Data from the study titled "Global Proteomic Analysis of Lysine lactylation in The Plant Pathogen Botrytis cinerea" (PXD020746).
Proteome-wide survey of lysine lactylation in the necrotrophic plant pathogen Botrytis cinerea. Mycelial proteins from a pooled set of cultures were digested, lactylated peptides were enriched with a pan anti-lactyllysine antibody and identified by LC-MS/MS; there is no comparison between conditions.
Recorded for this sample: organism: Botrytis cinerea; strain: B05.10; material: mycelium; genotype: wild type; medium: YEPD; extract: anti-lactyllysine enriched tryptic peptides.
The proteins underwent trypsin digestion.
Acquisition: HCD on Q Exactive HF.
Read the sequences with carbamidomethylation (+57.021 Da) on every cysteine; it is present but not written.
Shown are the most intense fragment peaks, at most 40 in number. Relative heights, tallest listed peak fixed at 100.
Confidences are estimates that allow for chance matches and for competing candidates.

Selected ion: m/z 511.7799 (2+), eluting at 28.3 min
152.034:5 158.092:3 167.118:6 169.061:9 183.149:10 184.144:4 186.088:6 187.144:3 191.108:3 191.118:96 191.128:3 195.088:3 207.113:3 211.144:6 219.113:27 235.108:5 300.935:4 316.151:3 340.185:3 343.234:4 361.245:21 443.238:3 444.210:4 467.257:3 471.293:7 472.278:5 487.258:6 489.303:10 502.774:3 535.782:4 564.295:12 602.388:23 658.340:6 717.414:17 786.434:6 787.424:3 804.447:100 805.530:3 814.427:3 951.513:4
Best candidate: AFSDLQK[+86.0368]K (confidence 85%)
Modified residues: hydroxyisobutyrylation on K7 | Calculated monoisotopic mass: 1021.5444 Da | Precursor error: +0.8 ppm | Explained intensity: 76% | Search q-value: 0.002 | Neutral mass: 1021.545 Da
Matched peaks: 191.118: a2; 207.113: int FS-CO; 219.113: b2; 235.108: int FS; 316.151: int SDL; 343.234: y2-H2O; 361.245: y2; 444.210: int SDLQ; 467.257: y7-H2O++; 471.293: y3-H2O; 472.278: y3-NH3; 489.303: y3; 502.774: p-H2O++; 602.388: y4; 717.414: y5; 786.434: y6-H2O; 787.424: y6-NH3; 804.447: y6; 951.513: y7